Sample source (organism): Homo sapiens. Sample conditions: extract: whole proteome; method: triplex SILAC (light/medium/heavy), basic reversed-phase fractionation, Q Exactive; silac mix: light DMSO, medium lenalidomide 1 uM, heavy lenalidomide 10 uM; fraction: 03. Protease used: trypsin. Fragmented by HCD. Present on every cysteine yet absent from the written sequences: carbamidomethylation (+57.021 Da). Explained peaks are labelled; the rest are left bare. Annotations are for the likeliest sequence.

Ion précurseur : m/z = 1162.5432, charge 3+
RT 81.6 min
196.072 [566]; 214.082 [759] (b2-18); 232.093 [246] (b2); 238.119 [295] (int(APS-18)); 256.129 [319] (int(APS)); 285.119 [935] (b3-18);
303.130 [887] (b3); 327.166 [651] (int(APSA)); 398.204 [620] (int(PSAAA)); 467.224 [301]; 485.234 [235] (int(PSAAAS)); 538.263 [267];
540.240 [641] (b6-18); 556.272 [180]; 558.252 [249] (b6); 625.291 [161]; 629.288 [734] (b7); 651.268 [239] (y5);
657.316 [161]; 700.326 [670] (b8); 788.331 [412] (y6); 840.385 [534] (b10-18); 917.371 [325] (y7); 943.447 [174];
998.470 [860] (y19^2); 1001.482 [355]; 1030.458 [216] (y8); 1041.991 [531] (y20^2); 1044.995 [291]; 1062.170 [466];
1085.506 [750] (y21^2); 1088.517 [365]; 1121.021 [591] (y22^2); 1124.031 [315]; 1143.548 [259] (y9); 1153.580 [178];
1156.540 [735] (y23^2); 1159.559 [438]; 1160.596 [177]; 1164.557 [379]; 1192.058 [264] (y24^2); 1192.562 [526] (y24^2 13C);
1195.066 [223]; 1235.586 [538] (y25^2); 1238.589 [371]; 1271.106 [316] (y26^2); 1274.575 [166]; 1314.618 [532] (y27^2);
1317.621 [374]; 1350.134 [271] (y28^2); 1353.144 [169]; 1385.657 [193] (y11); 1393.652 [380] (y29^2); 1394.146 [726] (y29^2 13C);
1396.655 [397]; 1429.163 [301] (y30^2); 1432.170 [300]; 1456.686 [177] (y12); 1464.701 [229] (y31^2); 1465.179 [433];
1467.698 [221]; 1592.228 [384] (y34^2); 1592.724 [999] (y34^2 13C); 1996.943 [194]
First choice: (carb)-STAPSAAASASASAAASSPAGGGAEALELLEHCGVCR - 99%
Modified residues: carbamylation on the N-terminus
Elemental formula: C140H229N45O55S2
Error: +3.7 ppm
Matched intensity: 71%
Bond coverage: 22 of 36
Species: Homo sapiens